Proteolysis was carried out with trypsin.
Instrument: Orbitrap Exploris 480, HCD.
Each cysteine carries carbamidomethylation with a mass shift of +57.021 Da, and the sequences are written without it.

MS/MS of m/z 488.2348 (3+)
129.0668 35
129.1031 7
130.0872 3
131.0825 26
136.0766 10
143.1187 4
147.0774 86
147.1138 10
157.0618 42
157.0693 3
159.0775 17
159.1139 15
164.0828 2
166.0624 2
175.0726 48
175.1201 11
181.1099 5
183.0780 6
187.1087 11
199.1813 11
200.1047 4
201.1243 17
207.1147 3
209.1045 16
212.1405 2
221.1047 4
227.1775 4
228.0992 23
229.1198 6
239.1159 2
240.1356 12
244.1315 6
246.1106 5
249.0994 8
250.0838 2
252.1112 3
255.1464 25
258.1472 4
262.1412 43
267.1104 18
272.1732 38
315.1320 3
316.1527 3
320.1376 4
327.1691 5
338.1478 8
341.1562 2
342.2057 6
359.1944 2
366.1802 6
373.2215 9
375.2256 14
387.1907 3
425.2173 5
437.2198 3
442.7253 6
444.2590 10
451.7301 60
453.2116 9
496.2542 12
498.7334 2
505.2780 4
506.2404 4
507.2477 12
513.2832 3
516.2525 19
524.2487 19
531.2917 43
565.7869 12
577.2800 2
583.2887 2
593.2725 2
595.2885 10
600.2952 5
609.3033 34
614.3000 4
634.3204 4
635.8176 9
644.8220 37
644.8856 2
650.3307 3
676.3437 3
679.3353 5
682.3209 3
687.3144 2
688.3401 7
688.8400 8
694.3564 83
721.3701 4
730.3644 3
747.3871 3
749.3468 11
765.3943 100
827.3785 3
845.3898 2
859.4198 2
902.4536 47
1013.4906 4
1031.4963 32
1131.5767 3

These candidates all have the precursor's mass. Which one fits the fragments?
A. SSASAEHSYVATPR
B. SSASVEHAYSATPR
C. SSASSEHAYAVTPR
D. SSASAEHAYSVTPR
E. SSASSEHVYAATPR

B: SSASVEHAYSATPR.

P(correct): 0.99
Marked peaks:
| m/z | ion |
|---|---|
| 175.1201 | y1 |
| 272.1732 | y2 |
| 373.2215 | y3 |
| 444.2590 | y4 |
| 531.2917 | y5 |
| 694.3564 | y6 |
| 765.3943 | y7 |
| 902.4536 | y8 |
| 451.7301 | y8++ |
| 1031.4963 | y9 |
| 516.2525 | y9++ |
| 565.7869 | y10++ |
| 609.3033 | y11++ |
| 644.8220 | y12++ |
| 688.3401 | y13++ |
| 175.0726 | b2 |
| 246.1106 | b3 |
| 255.1464 | y2-NH3 |
| 513.2832 | y5-H2O |
| 676.3437 | y6-H2O |
| 747.3871 | y7-H2O |
| 442.7253 | y8-H2O++ |
| 1013.4906 | y9-H2O |
| 507.2477 | y9-H2O++ |
| 600.2952 | y11-H2O++ |
| 635.8176 | y12-H2O++ |
| 679.3353 | y13-H2O++ |
| 157.0618 | b2-H2O |
| 228.0992 | b3-H2O |
| 315.1320 | b4-H2O |
| 147.0774 | a2 |
| 131.0825 | internal SA-CO |
| 159.0775 | internal SA |
| 159.1139 | internal SV-CO |
| 181.1099 | internal HA-CO |
| 187.1087 | internal SV |
| 201.1243 | internal VE-CO |
| 209.1045 | internal HA |
| 229.1198 | internal VE |
| 239.1159 | internal EH-CO |
| 240.1356 | internal ASV-H2O |
| 249.0994 | internal EH-H2O |
| 258.1472 | internal ASV |
| 267.1104 | internal EH |
| 316.1527 | internal SVE |
| 320.1376 | internal EHA-H2O |
| 338.1478 | internal EHA |
| 366.1802 | internal VEH |
| 387.1907 | internal ASVE |
| 437.2198 | internal VEHA |
| 453.2116 | internal SVEH |
| 136.0766 | imm Y |
| 688.8400 | y13++ isotope |